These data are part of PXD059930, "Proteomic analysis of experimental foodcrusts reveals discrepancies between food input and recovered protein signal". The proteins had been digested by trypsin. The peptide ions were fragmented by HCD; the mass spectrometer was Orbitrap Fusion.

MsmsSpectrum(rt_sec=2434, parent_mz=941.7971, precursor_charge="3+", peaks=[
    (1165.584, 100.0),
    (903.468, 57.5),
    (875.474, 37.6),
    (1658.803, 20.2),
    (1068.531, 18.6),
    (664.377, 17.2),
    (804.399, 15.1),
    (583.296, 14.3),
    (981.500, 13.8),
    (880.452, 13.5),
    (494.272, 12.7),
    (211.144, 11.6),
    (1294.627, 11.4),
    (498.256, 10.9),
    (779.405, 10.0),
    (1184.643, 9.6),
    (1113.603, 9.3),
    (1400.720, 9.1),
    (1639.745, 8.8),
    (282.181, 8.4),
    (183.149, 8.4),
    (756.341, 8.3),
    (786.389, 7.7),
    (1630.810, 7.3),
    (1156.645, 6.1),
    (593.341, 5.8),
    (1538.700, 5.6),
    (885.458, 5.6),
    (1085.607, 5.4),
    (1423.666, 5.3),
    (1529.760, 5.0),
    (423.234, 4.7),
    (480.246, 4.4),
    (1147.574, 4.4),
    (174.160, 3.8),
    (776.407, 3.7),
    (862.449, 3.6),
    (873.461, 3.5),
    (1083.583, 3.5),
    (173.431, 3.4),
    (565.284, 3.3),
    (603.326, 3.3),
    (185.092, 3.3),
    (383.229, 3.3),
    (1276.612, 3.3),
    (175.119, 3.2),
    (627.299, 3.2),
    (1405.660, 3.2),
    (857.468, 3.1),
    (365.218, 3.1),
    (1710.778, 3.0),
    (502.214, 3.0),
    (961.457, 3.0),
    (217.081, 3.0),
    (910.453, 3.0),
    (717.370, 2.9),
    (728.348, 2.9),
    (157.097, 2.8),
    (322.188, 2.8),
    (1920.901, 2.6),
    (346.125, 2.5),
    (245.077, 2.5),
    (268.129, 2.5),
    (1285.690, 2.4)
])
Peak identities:
  157.097 int. PS-CO
  175.119 y1+
  183.149 int. PL-CO
  185.092 int. PS
  211.144 int. PL
  217.081 int. TD
  245.077 int. DE
  282.181 int. PLA
  322.188 y2+
  346.125 int. TDE
  383.229 int. PLAT
  423.234 y3+
  494.272 y4+
  498.256 int. PLATD
  502.214 int. PSTTD
  583.296 y11++
  593.341 y5+
  603.326 b5+
  627.299 int. PLATDE
  664.377 y6+
  717.370 b6+
  776.407 a7+
  779.405 y7+
  786.389 b7-H2O+
  804.399 b7+
  862.449 y8-H2O+
  875.474 a8+
  880.452 y8+
  885.458 b8-H2O+
  903.468 b8+
  981.500 y9+
  1068.531 y10+
  1085.607 a10+
  1113.603 b10+
  1147.574 y11-H2O+
  1156.645 a11+
  1165.584 y11+
  1184.643 b11+
  1276.612 y12-H2O+
  1285.690 b12+
  1294.627 y12+
  1400.720 b13+
  1405.660 y13-H2O+
  1423.666 y13+
  1529.760 b14+
  1538.700 y14+
  1630.810 a15+
  1639.745 y15+
  1658.803 b15+
  1710.778 y16+
Proposed peptides:
* FRDLANSVPLATDEEPSTTDAVATFR (99%)
PTMs: none
Calculated monoisotopic mass: 2822.3723 Da
Error: -1.0 ppm
Backbone bonds with an ion: 20 of 25
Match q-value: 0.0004
Observed mass: 2822.369 Da
Order not fixed by the main ion series: F1-A5, P9-L10